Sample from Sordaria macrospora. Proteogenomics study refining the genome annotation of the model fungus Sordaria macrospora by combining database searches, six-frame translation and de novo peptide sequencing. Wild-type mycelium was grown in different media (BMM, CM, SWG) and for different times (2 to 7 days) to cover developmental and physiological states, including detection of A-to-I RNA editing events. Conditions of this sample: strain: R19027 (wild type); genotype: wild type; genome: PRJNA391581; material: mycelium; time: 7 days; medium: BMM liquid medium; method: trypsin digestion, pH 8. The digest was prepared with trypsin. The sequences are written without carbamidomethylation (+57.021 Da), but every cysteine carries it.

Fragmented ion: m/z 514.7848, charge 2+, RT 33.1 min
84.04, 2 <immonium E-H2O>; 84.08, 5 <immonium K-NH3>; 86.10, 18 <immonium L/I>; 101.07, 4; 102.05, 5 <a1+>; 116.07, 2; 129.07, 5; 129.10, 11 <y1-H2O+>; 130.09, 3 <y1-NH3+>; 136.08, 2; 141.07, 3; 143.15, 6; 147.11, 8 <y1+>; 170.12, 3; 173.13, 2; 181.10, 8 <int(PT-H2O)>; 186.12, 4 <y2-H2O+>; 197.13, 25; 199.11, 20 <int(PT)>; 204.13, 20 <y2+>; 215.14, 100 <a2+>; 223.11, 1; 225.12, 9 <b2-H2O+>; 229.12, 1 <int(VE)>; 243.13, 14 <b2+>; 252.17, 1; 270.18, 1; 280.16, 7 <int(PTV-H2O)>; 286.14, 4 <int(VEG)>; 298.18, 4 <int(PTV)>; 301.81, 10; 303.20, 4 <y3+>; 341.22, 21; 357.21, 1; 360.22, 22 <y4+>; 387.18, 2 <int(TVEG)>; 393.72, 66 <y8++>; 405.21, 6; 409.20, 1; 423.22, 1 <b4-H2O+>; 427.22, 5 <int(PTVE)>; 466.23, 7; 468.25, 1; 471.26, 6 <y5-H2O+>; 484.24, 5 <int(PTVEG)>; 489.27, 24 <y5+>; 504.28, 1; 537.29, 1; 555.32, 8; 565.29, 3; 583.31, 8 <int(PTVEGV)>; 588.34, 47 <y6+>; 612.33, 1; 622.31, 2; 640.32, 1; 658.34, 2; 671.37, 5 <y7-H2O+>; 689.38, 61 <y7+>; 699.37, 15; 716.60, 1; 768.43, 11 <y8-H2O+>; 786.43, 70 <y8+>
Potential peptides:
#1 ELPTVEGVGK, 99%
Modified residues: none; Formula: C45H77N11O16; Theoretical neutral mass: 1027.5550 Da; Error: +0.1 ppm; Bond coverage: 8 of 9; From protein: histidinol-phosphate transaminase (SMACR_00990, A0A8S8ZLS9); Taxon: Sordaria macrospora